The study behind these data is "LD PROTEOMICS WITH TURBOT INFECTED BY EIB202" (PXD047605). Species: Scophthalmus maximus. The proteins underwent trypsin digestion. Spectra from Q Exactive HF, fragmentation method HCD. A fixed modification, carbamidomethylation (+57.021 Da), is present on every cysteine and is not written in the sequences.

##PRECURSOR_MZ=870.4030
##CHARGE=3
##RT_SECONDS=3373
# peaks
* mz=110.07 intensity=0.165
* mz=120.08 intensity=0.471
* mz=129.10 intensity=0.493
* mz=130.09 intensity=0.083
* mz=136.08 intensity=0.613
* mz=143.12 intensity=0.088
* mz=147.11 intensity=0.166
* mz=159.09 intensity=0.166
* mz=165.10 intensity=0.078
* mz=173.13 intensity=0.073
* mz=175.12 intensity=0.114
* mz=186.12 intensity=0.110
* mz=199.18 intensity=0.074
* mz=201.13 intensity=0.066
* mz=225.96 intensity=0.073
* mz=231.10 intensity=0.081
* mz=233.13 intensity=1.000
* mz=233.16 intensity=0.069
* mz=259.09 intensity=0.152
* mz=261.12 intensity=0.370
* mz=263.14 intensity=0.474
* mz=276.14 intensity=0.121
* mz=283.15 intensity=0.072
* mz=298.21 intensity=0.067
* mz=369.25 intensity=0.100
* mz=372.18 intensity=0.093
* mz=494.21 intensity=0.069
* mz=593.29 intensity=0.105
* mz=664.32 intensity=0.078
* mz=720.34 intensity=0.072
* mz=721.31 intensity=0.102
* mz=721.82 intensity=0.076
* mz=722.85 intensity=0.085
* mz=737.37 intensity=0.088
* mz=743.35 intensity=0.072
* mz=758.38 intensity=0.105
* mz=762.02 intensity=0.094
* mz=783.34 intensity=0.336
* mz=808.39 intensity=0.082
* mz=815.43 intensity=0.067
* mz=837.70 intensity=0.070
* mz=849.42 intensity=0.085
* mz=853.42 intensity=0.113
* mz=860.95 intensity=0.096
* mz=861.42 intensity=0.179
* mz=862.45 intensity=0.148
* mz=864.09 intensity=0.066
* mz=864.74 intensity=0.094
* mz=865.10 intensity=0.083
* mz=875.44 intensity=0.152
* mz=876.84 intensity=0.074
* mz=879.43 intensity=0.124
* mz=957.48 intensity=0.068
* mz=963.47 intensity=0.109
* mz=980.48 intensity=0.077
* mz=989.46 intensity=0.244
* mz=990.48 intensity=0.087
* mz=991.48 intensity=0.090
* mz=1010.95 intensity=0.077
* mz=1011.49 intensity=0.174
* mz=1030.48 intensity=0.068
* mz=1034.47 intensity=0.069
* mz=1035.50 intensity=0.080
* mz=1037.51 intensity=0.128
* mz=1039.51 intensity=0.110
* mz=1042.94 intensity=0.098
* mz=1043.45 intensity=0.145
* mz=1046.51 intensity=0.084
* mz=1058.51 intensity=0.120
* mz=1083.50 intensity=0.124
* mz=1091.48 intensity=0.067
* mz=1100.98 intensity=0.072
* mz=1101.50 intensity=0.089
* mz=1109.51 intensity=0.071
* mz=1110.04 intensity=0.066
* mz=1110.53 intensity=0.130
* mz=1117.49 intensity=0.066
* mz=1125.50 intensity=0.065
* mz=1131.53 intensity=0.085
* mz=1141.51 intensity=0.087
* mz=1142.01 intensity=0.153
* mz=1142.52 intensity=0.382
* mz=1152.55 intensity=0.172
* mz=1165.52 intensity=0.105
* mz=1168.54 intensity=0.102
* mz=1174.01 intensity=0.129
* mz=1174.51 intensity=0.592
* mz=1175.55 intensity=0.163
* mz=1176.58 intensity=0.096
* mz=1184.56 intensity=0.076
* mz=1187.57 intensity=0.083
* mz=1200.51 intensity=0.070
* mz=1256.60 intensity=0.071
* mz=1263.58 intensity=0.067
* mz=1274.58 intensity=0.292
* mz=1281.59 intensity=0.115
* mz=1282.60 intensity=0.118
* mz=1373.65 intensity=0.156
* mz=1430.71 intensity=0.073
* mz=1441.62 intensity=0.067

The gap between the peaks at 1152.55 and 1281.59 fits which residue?
That is a gap of 129.04, so it matches glutamate (E) (residue mass 129.04).

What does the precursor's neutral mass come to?
2608.187 Da [(m/z − 1.00728) × 3].

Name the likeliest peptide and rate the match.
EELEELKDDVQEYNEDLEEIK [0.99]

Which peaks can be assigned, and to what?
136.08 [Imm-Y], 129.10 [y1-18], 1152.55 [y9], 147.11 [y1], 259.09 [b2], 875.44 [y7], 1110.53 [y18-18^2+], 1083.50 [b9-18], 1282.60 [y10 iso1], 1281.59 [y10], 864.74 [p-17^3+], 372.18 [b3], 1101.50 [b9], 990.48 [y16^2+], 130.09 [y1-17], 231.10 [a2], 720.34 [b12-18^2+], 743.35 [b6], 1263.58 [y10-18]

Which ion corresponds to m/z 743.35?
m/z 743.35 is labelled b6, which refers to the first 6 residues (EELEEL), charge 1+.

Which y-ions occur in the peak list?
y1, y7, y9, y10 and y16.

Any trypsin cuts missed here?
1: after K7.

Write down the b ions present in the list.
b2, b3, b6 and b9.